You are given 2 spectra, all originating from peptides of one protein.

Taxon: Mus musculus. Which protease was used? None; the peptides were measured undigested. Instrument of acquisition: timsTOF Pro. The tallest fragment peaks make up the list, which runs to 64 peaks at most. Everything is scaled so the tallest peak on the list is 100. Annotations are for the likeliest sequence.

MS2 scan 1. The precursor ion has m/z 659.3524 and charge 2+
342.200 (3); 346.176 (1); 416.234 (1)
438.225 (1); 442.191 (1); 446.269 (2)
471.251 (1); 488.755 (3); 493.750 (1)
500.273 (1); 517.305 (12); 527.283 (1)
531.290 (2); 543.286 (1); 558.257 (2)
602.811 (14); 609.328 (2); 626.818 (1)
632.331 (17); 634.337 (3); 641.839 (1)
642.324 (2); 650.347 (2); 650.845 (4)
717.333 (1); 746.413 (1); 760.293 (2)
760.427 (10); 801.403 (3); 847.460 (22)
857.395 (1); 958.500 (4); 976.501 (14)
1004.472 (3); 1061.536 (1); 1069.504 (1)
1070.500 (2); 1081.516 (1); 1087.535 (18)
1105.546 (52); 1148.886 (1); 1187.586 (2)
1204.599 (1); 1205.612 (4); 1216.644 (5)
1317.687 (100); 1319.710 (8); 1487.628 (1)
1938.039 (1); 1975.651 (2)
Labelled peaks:
- 1317.687: parent
- 1105.546: y10
- 847.460: y8
- 1087.535: y10-18
- 632.331: y6
- 976.501: y9
- 602.811: y11(2+)
- 517.305: y5
- 760.427: y7
- 958.500: y9-18
- 650.845: parent-17(2+)
- 801.403: b7
- 488.755: y9(2+)
- 342.200: b3
- 446.269: y4
- 1187.586: y11-17
- 650.347: parent-18(2+)
- 1204.599: y11
- 500.273: y5-17
- 471.251: b4
Call: LVEESKDAGIRT (confidence 0.99)

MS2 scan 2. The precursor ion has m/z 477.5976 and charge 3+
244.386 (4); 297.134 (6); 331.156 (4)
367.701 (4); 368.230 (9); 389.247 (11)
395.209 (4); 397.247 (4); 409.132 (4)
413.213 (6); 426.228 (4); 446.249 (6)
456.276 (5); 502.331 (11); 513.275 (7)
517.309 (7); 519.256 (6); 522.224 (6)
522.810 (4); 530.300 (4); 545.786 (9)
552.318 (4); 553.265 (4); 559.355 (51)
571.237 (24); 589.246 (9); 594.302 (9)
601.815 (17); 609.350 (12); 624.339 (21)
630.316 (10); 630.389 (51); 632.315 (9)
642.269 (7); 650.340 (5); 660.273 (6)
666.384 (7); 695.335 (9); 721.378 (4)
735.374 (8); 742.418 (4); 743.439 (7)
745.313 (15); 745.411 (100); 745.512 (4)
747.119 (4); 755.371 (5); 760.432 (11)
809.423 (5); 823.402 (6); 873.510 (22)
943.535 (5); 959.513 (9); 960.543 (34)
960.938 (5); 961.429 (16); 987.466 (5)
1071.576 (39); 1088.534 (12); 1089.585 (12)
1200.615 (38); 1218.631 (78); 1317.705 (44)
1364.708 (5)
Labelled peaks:
- 745.411: y7
- 1218.631: y11
- 559.355: y5
- 630.389: y6
- 1317.705: y12
- 1071.576: y10-18
- 1200.615: y11-18
- 960.543: y9
- 873.510: y8
- 1089.585: y10
- 502.331: y4
- 389.247: y3
- 943.535: y9-17
- 650.340: b12(2+)
Call: LVEESKDAGIRTL (confidence 0.99)

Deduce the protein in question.
Synaptosomal-associated protein 25 (Snap25, P60879).

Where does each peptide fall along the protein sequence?
LVEESKDAGIRT (35-46), LVEESKDAGIRTL (35-47).

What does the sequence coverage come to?
The coverage comes to 13 of 206 residues, or 6%.